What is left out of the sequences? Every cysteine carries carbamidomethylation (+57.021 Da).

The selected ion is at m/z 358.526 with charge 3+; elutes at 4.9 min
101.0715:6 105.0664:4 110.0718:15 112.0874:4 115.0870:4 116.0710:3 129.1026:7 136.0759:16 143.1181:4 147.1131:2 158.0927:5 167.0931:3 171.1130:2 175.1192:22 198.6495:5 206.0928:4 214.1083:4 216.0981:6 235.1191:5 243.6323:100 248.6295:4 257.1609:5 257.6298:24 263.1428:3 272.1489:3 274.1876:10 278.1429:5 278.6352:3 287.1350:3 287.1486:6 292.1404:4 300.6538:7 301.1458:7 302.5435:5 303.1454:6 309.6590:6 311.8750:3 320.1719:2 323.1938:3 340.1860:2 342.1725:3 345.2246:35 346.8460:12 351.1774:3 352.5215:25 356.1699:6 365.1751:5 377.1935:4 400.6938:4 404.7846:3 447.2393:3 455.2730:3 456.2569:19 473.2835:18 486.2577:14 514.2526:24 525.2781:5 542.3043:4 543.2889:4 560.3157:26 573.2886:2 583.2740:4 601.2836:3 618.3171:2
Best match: YRGHSQAVR
Match probability: 0.99
PTMs: none
Formula: C45H72N18O13
Calculated mass: 1072.5526 Da
Cleavages seen: 7 of 8
Protein's organism: Homo sapiens
Order not shown by the fragments: Y1-R2
Peak annotations:
* 101.0715 = imm. Q
* 110.0718 = imm. H
* 112.0874 = imm. R-NH3
* 136.0759 = imm. Y
* 143.1181 = int AV-CO
* 158.0927 = y1-NH3
* 171.1130 = int AV
* 175.1192 = y1
* 216.0981 = int SQ
* 257.1609 = y2-NH3
* 257.6298 = b4++
* 272.1489 = y5-NH3++
* 274.1876 = y2
* 287.1350 = int SQA
* 292.1404 = b5-H2O++
* 301.1458 = b5++
* 303.1454 = b2-NH3
* 320.1719 = b2
* 340.1860 = y6-H2O++
* 345.2246 = y3
* 352.5215 = p-H2O+++
* 356.1699 = b6-H2O++
* 365.1751 = b6++
* 377.1935 = b3
* 400.6938 = b7++
* 447.2393 = y8-NH3++
* 455.2730 = y4-H2O
* 456.2569 = y4-NH3
* 473.2835 = y4
* 486.2577 = a4
* 514.2526 = b4
* 542.3043 = y5-H2O
* 543.2889 = y5-NH3
* 560.3157 = y5
* 573.2886 = a5
* 583.2740 = b5-H2O
* 601.2836 = b5

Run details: The sample derives from Homo sapiens. The sample: strain: HEK293; material: cells; fraction: 04. Proteins were digested with trypsin. Spectra were acquired by HCD fragmentation.